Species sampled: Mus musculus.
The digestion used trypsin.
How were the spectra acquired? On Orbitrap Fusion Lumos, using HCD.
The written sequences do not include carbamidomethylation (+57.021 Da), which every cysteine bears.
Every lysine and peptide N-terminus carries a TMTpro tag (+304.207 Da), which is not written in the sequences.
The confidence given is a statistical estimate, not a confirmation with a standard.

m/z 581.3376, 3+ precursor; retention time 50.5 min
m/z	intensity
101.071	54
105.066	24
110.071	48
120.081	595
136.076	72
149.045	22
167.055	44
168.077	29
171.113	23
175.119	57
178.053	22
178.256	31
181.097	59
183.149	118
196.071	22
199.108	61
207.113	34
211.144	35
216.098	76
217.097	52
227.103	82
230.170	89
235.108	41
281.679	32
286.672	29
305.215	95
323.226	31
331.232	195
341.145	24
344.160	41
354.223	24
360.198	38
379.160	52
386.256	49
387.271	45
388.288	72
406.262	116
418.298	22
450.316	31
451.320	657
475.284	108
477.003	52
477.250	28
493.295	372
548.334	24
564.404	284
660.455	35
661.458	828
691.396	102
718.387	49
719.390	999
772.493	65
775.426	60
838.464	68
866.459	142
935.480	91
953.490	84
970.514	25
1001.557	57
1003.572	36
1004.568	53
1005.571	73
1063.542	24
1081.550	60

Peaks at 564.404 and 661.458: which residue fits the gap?
Measured gap 97.054 versus residue mass 97.053: a match to proline (P).

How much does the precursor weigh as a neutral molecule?
Using (m/z − 1.00728) × 3, the mass is 1740.991 Da.

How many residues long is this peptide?
It has 10 residues.

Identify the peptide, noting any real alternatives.
TSPEFSQPLK
Confidence: high
Could also be: n/a

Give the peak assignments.
101.071	Imm-Q
120.081	Imm-F
183.149	int PL-CO
199.108	int PE-CO
207.113	int FS-CO
211.144	int PL
216.098	int SQ
217.097	int FS-H2O
227.103	int PE
235.108	int FS
305.215	intact tag
331.232	y3++
406.262	b1
451.320	y1
475.284	b2-H2O
493.295	b2
564.404	y2
661.458	y3
691.396	a4
719.390	b4
772.493	y4-NH3
838.464	a5
866.459	b5
935.480	b6-H2O
953.490	b6
1063.542	b7-H2O
1081.550	b7